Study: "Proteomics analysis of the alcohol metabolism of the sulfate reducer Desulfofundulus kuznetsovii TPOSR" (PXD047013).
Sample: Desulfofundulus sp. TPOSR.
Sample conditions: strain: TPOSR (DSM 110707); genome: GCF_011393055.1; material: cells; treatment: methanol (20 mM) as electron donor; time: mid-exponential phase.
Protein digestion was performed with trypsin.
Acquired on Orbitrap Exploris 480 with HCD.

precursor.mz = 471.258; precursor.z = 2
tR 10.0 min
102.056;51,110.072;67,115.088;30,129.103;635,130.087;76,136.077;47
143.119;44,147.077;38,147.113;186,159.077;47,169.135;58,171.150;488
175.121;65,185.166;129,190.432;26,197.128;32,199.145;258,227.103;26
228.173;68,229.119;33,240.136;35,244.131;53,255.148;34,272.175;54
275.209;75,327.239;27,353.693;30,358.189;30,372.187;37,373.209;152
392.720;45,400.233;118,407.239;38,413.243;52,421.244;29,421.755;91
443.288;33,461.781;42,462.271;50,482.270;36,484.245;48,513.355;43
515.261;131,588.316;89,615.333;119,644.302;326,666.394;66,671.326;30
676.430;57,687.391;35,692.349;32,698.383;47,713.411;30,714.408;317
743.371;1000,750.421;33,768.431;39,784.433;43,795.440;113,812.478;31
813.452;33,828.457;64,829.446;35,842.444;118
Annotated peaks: 175.121: y1 +R; 272.175: y2 +P; 400.233: y3 +Q; 515.261: y4 +D; 644.302: y5 +E; 743.371: y6 +V; 372.187: y6²⁺; 842.444: y7 +V; 199.145: b2 +VV; 255.148: y2-NH3; 171.150: a2; 229.119: internal VE; 102.056: immonium E
Best match: VVVEDQPR
How sure: almost certain
Modified residues: none
Elemental formula: C40H68N12O14
Matched intensity: 43%
Bonds covered: 7 of 7
Protein: HD domain-containing protein (SAMN02745219_00181, A0A1M6AKL9)
Neutral mass: 940.501 Da
Specificity: one end was not made by the enzyme